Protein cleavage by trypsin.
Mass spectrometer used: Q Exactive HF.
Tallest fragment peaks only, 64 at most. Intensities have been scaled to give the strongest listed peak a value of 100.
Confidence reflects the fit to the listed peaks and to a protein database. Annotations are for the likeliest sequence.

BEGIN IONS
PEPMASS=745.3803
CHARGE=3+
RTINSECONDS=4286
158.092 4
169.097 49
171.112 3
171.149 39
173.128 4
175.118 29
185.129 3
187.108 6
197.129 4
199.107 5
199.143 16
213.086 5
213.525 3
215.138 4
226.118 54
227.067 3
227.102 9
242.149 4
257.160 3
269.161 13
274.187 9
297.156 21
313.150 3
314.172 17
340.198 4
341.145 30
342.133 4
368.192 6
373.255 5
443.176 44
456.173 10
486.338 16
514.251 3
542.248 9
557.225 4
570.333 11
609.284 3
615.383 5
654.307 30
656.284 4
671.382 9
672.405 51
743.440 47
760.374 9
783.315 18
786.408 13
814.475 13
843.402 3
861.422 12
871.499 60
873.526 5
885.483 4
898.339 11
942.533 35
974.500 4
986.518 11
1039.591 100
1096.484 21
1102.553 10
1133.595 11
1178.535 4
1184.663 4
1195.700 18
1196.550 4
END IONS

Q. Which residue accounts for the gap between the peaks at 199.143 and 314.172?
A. The residue mass of aspartate (D) is 115.027, which matches the gap of 115.029.

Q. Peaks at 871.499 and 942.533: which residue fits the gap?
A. Taking the difference yields 71.034, in agreement with alanine (A), residue mass 71.037.

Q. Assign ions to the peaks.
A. 175.118 is y(1)+ +R, 274.187 is y(2)+ +V, 373.255 is y(3)+ +V, 486.338 is y(4)+ +L, 615.383 is y(5)+ +E, 672.405 is y(6)+ +G, 743.440 is y(7)+ +A, 814.475 is y(8)+ +A, 871.499 is y(9)+ +G, 942.533 is y(10)+ +A, 1039.591 is y(11)+ +P, 199.143 is b(2)+ +VV, 314.172 is b(3)+ +D, 654.307 is b(6)+ +PEN, 1096.484 is b(10)+, 158.092 is y(1)-NH3+, 257.160 is y(2)-NH3+, 1178.535 is b(11)-NH3+, 171.149 is a(2)+, 169.097 is int PA, 171.112 is int PT-CO, 197.129 is int VP, 199.107 is int PT, 213.086 is int DP, 226.118 is int PAG, 227.102 is int PE, 297.156 is int PAGA, 313.150 is int NPT, 341.145 is int PEN, 368.192 is int PAGAA, 443.176 is int PTED, 456.173 is int DPEN, 542.248 is int PTEDV

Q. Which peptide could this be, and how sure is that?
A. VVDPENPTEDVPAGAAGELVVR - 99%

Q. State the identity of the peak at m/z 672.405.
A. m/z 672.405 represents y(6)+, namely the last 6 residues (GELVVR), charge 1+.